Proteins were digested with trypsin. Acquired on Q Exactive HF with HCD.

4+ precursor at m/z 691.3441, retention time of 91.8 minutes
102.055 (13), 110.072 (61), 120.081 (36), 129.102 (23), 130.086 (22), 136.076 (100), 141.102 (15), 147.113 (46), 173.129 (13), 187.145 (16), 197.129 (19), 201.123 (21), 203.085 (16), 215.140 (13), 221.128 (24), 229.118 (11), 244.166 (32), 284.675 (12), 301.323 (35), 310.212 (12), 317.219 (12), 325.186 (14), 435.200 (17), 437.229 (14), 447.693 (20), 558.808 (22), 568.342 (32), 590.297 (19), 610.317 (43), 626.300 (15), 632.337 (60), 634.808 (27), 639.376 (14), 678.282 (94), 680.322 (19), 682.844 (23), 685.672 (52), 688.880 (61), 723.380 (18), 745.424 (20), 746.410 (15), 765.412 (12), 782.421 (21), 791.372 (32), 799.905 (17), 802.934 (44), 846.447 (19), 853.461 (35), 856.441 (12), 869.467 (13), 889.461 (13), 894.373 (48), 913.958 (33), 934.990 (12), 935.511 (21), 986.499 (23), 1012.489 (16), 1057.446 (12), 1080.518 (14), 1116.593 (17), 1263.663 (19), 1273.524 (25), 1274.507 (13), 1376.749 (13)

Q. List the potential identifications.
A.
* RYDQDLCYTDILFTEQERGVGIK	99%

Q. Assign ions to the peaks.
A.
  147.113 y_1
  317.219 y_3
  1116.593 y_10
  558.808 y_10++
  1263.663 y_11
  632.337 y_11++
  1376.749 y_12
  688.880 y_12++
  745.424 y_13++
  802.934 y_14++
  853.461 y_15++
  934.990 y_16++
  986.499 y_17++
  435.200 b_3
  678.282 b_5
  791.372 b_6
  894.373 b_7
  447.693 b_7++
  1057.446 b_8
  1273.524 b_10
  129.102 y_1-H2O
  130.086 y_1-NH3
  869.467 y_8-NH3
  201.123 internal DL-CO
  229.118 internal DL
  102.055 immonium E
  120.081 immonium F
  136.076 immonium Y

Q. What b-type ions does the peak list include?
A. b3, b5, b6, b7, b8 and b10.